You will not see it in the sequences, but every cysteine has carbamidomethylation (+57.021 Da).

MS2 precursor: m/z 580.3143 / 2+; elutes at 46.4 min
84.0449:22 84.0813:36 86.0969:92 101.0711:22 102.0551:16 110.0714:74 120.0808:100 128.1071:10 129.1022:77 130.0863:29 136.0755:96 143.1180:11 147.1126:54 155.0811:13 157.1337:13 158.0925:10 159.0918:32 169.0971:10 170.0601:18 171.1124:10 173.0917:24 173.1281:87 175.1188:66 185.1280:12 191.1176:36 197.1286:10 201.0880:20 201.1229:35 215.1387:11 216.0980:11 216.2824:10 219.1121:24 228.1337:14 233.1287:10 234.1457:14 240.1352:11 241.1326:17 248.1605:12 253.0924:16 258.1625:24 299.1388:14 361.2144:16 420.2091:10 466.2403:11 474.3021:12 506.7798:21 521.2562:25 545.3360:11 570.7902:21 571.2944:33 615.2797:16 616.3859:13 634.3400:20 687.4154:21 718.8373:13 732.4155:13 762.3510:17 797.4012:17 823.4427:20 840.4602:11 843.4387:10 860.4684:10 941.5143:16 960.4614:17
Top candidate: FATH(ox)AAALSVR, fairly confident, 90%
Mods: oxidation on H4
Monoisotopic mass: 1158.6146 Da
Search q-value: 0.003
Source protein: Splicing factor, proline- and glutamine-rich (Sfpq, Q8VIJ6)
Residues: 358-368
Taxon: Mus musculus
Residues whose order the peaks leave open: S9-V10
Identified fragments: 175.12 y1 +R, 361.21 y3 +SV, 474.30 y4 +L, 545.34 y5 +A, 616.39 y6 +A, 687.42 y7 +A, 840.46 y8 +H(ox), 941.51 y9 +T, 506.78 y10++ +A, 219.11 b2 +FA, 615.28 b6, 158.09 y1-NH3, 823.44 y8-NH3, 299.14 b6-H2O++, 191.12 a2, 86.10 immonium L/I, 110.07 immonium H, 120.08 immonium F

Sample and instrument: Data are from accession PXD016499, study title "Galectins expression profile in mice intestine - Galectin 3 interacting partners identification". This sample is of Mus musculus origin. Sample details: strain: C57BL/6; material: jejunum enterocytes. The peptides result from digestion with trypsin. Fragmentation type: HCD.